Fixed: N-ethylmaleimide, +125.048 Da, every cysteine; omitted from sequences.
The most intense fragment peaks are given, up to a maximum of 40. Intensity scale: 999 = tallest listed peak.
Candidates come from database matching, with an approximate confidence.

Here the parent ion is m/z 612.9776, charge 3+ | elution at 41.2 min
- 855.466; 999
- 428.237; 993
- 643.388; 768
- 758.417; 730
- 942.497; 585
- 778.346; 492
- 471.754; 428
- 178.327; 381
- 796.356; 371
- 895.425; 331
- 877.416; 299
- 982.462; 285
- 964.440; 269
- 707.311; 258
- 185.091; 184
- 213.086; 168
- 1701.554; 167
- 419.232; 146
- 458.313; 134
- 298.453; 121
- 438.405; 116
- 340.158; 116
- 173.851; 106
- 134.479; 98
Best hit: ETAGHTQAVSPDGGAGLLR, highly likely, 90%
Mods: none
Formula: C76H125N25O28
Bonds covered: 6 of 18
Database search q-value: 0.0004
Residues the ladder does not order: E1-A8, G13-A15, G16-R19
Fragment matches:
* 855.466 = y9
* 428.237 = y9 2+
* 643.388 = y7
* 758.417 = y8
* 942.497 = y10
* 778.346 = b8-H2O
* 471.754 = y10 2+
* 796.356 = b8
* 895.425 = b9
* 877.416 = b9-H2O
* 982.462 = b10
* 964.440 = b10-H2O
* 707.311 = b7-H2O
* 185.091 = int(SP)
* 213.086 = b2-H2O
* 419.232 = y9-H2O 2+
* 458.313 = y4

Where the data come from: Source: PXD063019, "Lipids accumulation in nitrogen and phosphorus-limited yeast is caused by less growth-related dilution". The study covers Yarrowia lipolytica and Rhodotorula toruloides. Sample details: strain: IFO0880; material: cells; method: label-free data-dependent acquisition, Orbitrap Fusion Lumos. The protein sample was treated with trypsin for digestion. Fragmented by HCD.